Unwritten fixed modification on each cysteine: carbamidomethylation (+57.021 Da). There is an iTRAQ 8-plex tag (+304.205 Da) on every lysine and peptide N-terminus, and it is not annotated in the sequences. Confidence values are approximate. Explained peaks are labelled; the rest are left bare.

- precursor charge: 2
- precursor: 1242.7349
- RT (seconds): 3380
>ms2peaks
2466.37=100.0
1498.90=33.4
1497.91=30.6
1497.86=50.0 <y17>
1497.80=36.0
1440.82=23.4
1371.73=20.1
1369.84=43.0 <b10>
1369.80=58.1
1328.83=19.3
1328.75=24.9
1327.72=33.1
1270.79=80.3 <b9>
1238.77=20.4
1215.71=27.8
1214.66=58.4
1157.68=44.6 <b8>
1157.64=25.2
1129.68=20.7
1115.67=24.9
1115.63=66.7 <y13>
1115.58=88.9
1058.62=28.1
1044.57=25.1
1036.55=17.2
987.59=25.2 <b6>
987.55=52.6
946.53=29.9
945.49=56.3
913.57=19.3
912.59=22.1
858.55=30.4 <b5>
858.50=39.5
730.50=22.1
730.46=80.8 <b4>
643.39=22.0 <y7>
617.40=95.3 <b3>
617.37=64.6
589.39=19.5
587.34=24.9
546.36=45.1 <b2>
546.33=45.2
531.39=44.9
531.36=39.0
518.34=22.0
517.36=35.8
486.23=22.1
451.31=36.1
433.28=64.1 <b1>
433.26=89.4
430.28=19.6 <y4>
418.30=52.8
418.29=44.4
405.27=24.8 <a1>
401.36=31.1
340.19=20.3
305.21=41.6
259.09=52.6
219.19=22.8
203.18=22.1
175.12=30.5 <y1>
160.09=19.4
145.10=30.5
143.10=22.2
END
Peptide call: QLALQEGLLVGISSGAAAAAAIR (very strong, 99%)
Modified residues: only the fixed ones | Molecular formula: C102[13C]7H190N31[15N]O33 | Mass error: +7.0 ppm | Share of listed intensity explained: 29% | Cleavages seen: 12 of 22 | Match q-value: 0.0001 | Precursor neutral mass: 2483.455 Da | Order not shown by the fragments: G7-L8, G11-A16, A20-I22

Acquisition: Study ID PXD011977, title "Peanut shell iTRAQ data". The sample was taken from Arachis hypogaea. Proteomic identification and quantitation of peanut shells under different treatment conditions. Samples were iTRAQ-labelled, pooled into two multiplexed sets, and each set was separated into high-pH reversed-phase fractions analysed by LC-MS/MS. The sample was digested using trypsin. Instrument: TripleTOF 5600.